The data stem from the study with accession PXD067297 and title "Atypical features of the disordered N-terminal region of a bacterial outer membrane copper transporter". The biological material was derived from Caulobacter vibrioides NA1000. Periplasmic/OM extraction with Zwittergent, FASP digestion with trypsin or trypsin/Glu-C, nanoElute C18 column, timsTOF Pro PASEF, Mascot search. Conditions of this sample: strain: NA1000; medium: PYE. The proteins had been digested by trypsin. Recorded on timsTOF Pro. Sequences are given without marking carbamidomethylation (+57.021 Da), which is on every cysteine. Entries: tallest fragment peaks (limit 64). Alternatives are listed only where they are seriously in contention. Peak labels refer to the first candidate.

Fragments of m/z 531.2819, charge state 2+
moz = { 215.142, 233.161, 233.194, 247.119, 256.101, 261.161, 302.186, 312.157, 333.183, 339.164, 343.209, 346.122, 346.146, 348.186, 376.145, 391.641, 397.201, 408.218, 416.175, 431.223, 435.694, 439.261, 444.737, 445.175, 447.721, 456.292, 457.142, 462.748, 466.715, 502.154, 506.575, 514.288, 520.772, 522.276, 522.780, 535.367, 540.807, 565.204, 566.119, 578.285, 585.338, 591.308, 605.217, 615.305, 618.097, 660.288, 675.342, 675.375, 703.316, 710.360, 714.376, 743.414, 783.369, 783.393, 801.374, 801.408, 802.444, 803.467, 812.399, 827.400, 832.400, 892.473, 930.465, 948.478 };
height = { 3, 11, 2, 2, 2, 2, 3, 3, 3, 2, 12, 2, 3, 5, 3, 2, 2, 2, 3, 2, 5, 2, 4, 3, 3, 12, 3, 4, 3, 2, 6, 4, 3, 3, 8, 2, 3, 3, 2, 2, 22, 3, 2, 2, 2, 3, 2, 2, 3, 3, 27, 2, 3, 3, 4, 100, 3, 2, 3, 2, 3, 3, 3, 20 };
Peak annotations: 233.161 (a2) | 261.161 (b2) | 343.209 (y3) | 346.122 (internal-SEE) | 348.186 (b3) | 439.261 (y4-NH3) | 456.292 (y4) | 522.276 (parent-H2O^2) | 585.338 (y5) | 714.376 (y6) | 783.393 (y7-H2O) | 801.408 (y7) | 930.465 (y8-H2O) | 948.478 (y8)
Matches:
  LFSEEIPAR (confidence 99%)
Mods: none
Elemental formula: C48H76N12O15
Calculated mass: 1060.5553 Da
Cleavages seen: 6 of 8
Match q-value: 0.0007
From protein: Glycine--tRNA ligase beta subunit (glyS, A0A0H3C804)
Location: 8-16
Species: Caulobacter vibrioides
Residues the ladder does not order: P7-R9